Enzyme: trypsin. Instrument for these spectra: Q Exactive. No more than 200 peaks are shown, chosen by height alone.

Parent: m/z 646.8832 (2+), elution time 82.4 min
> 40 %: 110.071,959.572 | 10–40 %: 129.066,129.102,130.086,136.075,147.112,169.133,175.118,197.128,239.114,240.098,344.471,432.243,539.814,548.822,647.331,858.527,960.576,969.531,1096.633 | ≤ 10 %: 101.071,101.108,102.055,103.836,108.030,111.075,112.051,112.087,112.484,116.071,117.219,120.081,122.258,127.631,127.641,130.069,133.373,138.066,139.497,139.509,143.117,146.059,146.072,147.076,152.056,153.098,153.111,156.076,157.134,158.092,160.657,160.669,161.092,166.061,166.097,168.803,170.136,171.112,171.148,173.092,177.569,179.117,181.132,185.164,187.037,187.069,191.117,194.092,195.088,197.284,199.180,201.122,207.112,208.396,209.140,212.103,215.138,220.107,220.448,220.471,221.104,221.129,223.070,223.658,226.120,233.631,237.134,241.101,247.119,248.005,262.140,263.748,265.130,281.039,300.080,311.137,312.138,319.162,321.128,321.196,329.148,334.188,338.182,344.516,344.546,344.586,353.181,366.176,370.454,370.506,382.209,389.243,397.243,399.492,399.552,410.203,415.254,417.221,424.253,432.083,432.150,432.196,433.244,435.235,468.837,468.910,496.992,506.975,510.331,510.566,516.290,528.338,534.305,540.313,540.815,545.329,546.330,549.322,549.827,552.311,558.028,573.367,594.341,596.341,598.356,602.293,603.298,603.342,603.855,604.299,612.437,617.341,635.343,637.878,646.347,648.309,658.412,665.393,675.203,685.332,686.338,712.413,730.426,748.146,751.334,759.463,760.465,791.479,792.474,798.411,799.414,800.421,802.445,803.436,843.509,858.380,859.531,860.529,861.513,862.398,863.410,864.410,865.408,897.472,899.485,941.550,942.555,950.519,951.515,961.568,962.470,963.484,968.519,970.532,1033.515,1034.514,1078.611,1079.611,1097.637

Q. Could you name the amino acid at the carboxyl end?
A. K (lysine).

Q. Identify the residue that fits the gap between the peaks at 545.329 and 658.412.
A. Measured gap 113.083 versus residue mass 113.084: a match to leucine or isoleucine (L/I).

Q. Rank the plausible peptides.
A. PVHTVTLLLGDK (high)

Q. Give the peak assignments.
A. 101.108 imm(K), 110.071 imm(H), 111.075 imm(H) M+1, 129.102 y(1)-H2O, 130.086 y(1)-NH3, 143.117 int. LG-CO, 147.112 y(1), 169.133 a(2), 170.136 a(2) M+1, 171.112 int. LG, 179.117 b(2)-H2O, 197.128 b(2), 201.122 int. TV, 209.140 int. VH-CO, 215.138 int. TL, 221.104 int. HT-H2O, 237.134 int. VH, 239.114 int. HT, 262.140 y(2), 319.162 y(3), 321.196 y(6)-NH3²⁺, 334.188 b(3), 338.182 int. VHT, 415.254 int. TVTL, 417.221 b(4)-H2O, 432.243 y(4), 433.244 y(4) M+1, 435.235 b(4), 516.290 b(5)-H2O, 534.305 b(5), 539.814 y(10)-H2O²⁺, 540.313 y(10)-H2O²⁺ M+1, 540.815 y(10)-H2O²⁺ M+2, 545.329 y(5), 546.330 y(5) M+1, 548.822 y(10)²⁺, 549.322 y(10)²⁺ M+1, 549.827 y(10)²⁺ M+2, 598.356 y(11)²⁺, 617.341 b(6)-H2O, 635.343 b(6), 637.878 parent-H2O²⁺, 658.412 y(6), 730.426 b(7)-H2O, 759.463 y(7), 760.465 y(7) M+1, 843.509 b(8)-H2O, 858.527 y(8), 859.531 y(8) M+1, 860.529 y(8) M+2, 861.513 b(8), 941.550 y(9)-H2O, 942.555 y(9)-H2O M+1, 959.572 y(9), 960.576 y(9) M+1, 1078.611 y(10)-H2O, 1079.611 y(10)-H2O M+1, 1096.633 y(10), 1097.637 y(10) M+1

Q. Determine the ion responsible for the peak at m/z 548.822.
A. Peak at m/z 548.822, assigned y(10)²⁺: the last 10 residues (HTVTLLLGDK), charge 2+.

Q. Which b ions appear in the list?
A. b2, b3, b4, b5, b6 and b8.